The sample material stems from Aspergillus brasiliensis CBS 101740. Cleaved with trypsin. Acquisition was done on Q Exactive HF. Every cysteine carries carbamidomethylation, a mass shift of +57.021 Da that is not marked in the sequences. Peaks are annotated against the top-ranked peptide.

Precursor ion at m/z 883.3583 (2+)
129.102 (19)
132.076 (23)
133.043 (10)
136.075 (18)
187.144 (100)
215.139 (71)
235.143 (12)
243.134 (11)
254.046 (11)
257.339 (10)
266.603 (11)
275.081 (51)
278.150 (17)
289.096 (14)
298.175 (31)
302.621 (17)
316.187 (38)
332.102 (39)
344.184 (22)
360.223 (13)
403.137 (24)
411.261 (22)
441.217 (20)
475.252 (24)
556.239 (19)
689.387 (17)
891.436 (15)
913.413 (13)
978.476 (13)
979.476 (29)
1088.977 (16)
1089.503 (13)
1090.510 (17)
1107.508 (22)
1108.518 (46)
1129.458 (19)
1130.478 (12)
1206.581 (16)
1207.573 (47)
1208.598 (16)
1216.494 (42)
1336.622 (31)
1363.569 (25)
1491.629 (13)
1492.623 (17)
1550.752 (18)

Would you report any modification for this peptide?
Modifications to report: none.

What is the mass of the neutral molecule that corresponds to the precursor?
The m/z less the proton mass (1.00728), all multiplied by 2, is 1764.702 Da.

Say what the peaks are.
* 278.150 = y2
* 441.217 = y3
* 556.239 = y4
* 1129.458 = y9
* 1216.494 = y10
* 1363.569 = y11
* 1491.629 = y13
* 275.081 = b2
* 332.102 = b3
* 403.137 = b4
* 129.102 = y1-H2O
* 289.096 = int(CGA)
* 133.043 = imm(C(cam))
* 136.075 = imm(Y)
* 1492.623 = y13 isotope

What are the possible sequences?
NCGAFSSEEVEDYMK
Est. probability: 99%

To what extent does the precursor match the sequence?
+2.8 ppm, based on a calculated m/z of 883.3558.

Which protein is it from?
ATP citrate synthase (ASPBRDRAFT_113236, A0A1L9V0Q9), residues 584 to 598.

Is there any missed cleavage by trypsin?
Missed sites: 0.